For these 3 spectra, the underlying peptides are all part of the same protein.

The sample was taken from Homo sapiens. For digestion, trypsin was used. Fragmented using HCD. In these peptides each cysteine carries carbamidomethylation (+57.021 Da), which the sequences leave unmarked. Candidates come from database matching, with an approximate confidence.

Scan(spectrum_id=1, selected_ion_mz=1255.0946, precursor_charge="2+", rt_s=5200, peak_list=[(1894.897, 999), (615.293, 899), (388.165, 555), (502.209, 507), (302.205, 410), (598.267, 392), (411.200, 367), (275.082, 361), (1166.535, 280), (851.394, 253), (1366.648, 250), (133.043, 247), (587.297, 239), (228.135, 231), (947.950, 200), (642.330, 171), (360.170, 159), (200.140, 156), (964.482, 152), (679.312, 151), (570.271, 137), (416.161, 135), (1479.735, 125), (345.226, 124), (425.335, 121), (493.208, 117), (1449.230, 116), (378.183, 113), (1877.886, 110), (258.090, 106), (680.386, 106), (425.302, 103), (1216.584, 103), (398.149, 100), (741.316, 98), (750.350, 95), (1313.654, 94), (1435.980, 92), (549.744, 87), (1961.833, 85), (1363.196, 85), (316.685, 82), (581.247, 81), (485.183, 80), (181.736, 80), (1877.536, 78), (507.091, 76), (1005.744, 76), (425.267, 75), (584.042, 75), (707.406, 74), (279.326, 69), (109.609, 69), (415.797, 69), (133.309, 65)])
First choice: NLCNIPCSALLSSDITASVN[Deamidated]CAK
Match confidence: 0.99
Labelled peaks:
- 133.043: imm C(cam)
- 200.140: a(2)
- 228.135: b(2)
- 258.090: int. PC
- 275.082: int. CN
- 360.170: a(3)
- 378.183: y(3)
- 388.165: b(3)
- 416.161: int. PCSA
- 485.183: b(4)-NH3
- 493.208: y(4)
- 502.209: b(4)
- 587.297: a(5)
- 598.267: b(5)-NH3
- 615.293: b(5)
- 642.330: int. PCSALL
- 679.312: y(6)
- 750.350: y(7)
- 851.394: y(8)
- 947.950: y(18)++
- 964.482: y(9)
- 1166.535: y(11)
- 1366.648: y(13)
- 1479.735: y(14)
- 1877.886: y(18)-NH3
- 1894.897: y(18)

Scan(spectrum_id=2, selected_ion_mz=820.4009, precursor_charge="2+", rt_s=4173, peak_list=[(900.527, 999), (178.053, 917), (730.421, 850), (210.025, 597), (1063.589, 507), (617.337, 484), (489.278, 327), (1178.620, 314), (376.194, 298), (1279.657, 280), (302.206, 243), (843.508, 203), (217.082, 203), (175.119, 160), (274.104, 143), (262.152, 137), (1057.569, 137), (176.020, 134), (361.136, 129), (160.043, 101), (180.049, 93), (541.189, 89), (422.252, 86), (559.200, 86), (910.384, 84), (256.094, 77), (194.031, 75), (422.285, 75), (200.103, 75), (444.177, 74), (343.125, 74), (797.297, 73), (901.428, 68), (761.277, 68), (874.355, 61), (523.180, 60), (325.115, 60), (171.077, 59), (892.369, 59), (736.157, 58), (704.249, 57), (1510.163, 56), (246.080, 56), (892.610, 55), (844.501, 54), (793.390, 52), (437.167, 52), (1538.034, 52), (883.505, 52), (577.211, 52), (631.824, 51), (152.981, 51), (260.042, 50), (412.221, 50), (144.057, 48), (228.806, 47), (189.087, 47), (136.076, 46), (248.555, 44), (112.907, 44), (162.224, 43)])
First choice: TDGSTDYGILQINSR
Match confidence: 0.99
Labelled peaks:
- 136.076: imm Y
- 175.119: y(1)
- 189.087: a(2)
- 217.082: b(2)
- 256.094: b(3)-H2O
- 262.152: y(2)
- 274.104: b(3)
- 343.125: b(4)-H2O
- 361.136: b(4)
- 376.194: y(3)
- 422.252: y(7)++
- 437.167: int. TDYG
- 444.177: b(5)-H2O
- 489.278: y(4)
- 559.200: b(6)-H2O
- 577.211: b(6)
- 617.337: y(5)
- 631.824: y(11)-NH3++
- 730.421: y(6)
- 797.297: b(8)
- 843.508: y(7)
- 883.505: y(8)-NH3
- 892.369: b(9)-H2O
- 900.527: y(8)
- 910.384: b(9)
- 1063.589: y(9)
- 1178.620: y(10)
- 1279.657: y(11)

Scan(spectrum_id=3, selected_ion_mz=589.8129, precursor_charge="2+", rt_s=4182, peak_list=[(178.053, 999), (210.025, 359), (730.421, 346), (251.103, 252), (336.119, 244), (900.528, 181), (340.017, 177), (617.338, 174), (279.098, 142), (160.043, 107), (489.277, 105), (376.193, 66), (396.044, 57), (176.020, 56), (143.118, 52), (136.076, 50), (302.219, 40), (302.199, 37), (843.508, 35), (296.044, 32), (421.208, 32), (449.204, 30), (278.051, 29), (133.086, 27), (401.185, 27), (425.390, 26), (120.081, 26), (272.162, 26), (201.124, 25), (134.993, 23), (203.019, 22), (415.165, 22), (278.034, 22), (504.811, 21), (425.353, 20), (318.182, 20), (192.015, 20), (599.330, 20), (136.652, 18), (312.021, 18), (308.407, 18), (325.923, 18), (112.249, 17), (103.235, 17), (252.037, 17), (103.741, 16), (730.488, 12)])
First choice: DYGILQINSR
Match confidence: 0.99
Labelled peaks:
- 136.076: imm Y
- 251.103: a(2)
- 279.098: b(2)
- 336.119: b(3)
- 376.193: y(3)
- 421.208: a(4)
- 449.204: b(4)
- 489.277: y(4)
- 599.330: y(5)-H2O
- 617.338: y(5)
- 730.421: y(6)
- 843.508: y(7)
- 900.528: y(8)

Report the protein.
Lysozyme C (LYZ, P00698, Gallus gallus).

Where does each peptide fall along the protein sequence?
TDGSTDYGILQINSR (65-79), DYGILQINSR (70-79), NLCNIPCSALLSSDITASVNCAK (92-114).

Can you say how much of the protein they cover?
38 of its 147 residues (26%).